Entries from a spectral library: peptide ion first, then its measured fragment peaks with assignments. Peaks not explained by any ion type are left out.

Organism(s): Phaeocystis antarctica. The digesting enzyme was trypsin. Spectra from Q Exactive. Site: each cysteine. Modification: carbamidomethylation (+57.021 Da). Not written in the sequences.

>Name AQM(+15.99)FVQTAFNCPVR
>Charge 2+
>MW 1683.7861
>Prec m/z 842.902
120.0804,0.136 [Imm-F];175.1184,0.286 [y1];200.1023,0.333 [b2];347.1368,0.284 [b3];645.3123,0.110 [y5];792.3773,0.320 [y6]
863.4159,0.406 [y7];964.4646,0.643 [y8];1092.5234,1.000 [y9];1191.5813,0.488 [y10];1338.6633,0.317 [y11]
END
Certainty: 99%

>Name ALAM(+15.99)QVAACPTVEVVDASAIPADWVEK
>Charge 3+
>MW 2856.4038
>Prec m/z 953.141
229.1174,0.112 [internal VE];284.1229,0.218 [internal PAD];375.2216,0.115 [y3];427.2179,0.211 [internal PTVE];470.2030,0.178 [internal PADW];561.3030,0.159 [y4]
569.2695,0.173 [internal PADWV];630.3256,0.259 [b6];698.3115,0.094 [internal PADWVE];701.3641,0.160 [b7];772.3992,0.207 [b8];844.4161,1.000 [y7]
932.4313,0.321 [b9];957.5012,0.296 [y8];1028.5485,0.130 [y9];1115.5682,0.171 [y10];1301.6343,0.138 [y12];1358.6387,0.092 [b13]
1400.6976,0.102 [y13]
END
Certainty: 99%